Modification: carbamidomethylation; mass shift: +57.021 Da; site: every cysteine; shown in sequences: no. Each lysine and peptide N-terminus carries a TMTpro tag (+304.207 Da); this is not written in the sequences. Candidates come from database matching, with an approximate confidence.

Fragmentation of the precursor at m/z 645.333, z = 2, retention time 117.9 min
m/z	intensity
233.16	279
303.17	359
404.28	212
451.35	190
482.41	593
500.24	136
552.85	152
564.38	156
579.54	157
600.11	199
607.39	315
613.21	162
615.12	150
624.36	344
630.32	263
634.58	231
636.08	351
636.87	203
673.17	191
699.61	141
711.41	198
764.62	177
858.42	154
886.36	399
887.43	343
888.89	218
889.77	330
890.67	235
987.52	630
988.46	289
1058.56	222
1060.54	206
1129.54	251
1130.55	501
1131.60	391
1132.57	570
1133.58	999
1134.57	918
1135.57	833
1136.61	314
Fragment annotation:
  303.17 y3 +AGR
  886.36 y7
  404.28 b1 +V
  564.38 b2 +C
  711.41 b3 +F
  858.42 b4 +F
  987.52 b5 +E
  1058.56 b6 +A
  636.08 precursor-18^2
  988.46 b5 13C
Match: VCFFEAGR
ID confidence: firm, 99%
Modified residues: only the fixed ones
Calculated mass: 1288.6559 Da
Intensity explained: 23%
Bonds covered: 6 of 7
Protein's organism: Homo sapiens

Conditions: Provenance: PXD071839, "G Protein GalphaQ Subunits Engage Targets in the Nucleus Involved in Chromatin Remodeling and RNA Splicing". The biological material was derived from Homo sapiens. The sample: strain: HEK293A; material: cells; extract: streptavidin pulldown of biotinylated proteins; multiplexed conditions: Galphaq(Q209L)-TurboID, Galphaq(wild type)-TurboID, TurboID-CaaX control. The digestion used trypsin. The instrument was Orbitrap Fusion, and the fragmentation method was CID. Fragment tolerance: 0.5 m/z.